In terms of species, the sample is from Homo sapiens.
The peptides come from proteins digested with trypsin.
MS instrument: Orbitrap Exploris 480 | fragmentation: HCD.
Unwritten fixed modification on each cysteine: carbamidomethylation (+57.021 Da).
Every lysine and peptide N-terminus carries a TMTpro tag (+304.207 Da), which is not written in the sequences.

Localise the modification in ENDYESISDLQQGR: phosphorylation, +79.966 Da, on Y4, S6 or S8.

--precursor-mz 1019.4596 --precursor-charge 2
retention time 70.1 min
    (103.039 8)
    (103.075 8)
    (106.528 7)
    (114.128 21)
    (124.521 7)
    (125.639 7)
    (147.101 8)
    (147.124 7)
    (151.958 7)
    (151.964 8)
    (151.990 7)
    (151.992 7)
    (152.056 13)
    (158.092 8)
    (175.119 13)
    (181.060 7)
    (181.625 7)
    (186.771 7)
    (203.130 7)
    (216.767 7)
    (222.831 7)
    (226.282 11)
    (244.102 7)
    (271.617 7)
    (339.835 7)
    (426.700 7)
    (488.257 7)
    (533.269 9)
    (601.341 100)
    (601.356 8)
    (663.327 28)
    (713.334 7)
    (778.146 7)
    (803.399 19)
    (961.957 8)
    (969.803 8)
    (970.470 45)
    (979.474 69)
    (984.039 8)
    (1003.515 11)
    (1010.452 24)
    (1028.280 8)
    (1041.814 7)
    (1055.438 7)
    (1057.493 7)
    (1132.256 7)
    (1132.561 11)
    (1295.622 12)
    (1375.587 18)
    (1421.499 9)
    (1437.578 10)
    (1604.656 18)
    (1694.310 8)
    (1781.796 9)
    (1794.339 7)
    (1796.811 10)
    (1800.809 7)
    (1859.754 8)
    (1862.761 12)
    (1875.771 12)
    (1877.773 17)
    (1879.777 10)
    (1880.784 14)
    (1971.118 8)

The modification is on Y4: ENDY(ph)ESISDLQQGR. Agreement with y9 at 1003.515 and y10 at 1132.561 is found for Y4 but not for S6. The ions y7 at 803.399, y9 at 1003.515 and y10 at 1132.561 fit Y4 and not S8.

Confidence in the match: firm
Fragment annotation:
| m/z | ion |
|---|---|
| 158.092 | y1-NH3 |
| 175.119 | y1 |
| 488.257 | y4 |
| 601.341 | y5 |
| 663.327 | b3 |
| 803.399 | y7 |
| 970.470 | precursor-H3PO4^2+ |
| 1003.515 | y9 |
| 1010.452 | precursor-H2O^2+ |
| 1132.561 | y10 |
| 1375.587 | y11 |
| 1437.578 | b9 |
| 1604.656 | y13 |